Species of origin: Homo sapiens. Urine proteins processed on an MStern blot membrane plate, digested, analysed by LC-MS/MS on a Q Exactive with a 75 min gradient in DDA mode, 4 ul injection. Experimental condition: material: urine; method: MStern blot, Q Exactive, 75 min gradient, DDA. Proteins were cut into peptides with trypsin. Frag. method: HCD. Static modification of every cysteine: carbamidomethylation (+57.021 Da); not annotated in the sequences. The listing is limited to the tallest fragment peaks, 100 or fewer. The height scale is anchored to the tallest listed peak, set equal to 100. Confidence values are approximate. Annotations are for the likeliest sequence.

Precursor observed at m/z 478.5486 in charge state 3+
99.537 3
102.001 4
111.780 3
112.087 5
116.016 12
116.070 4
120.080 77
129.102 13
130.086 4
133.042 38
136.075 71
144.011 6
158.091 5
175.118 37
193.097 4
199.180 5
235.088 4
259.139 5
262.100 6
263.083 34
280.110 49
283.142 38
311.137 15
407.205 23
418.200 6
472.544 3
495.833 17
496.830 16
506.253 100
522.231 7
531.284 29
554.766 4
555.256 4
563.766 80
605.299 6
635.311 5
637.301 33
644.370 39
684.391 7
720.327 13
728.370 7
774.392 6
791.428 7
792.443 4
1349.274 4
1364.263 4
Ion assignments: 506.25 [y8^2+], 563.77 [y9^2+], 120.08 [immonium F], 136.08 [immonium Y], 280.11 [a2], 133.04 [a1], 175.12 [y1], 637.30 [y10^2+], 407.21 [y3], 522.23 [y4], 774.39 [y6-NH3], 112.09 [immonium R-NH3], 259.14 [y2-NH3], 635.31 [y5], 158.09 [y1-NH3], 554.77 [y9-H2O^2+], 555.26 [y9-NH3^2+], 472.54 [precursor-H2O^3+]
Top candidate: CFDGYRLDMTR (prob. 0.99)
Modified residues: only the fixed ones | Monoisotopic mass: 1432.6228 Da | Matched intensity: 64%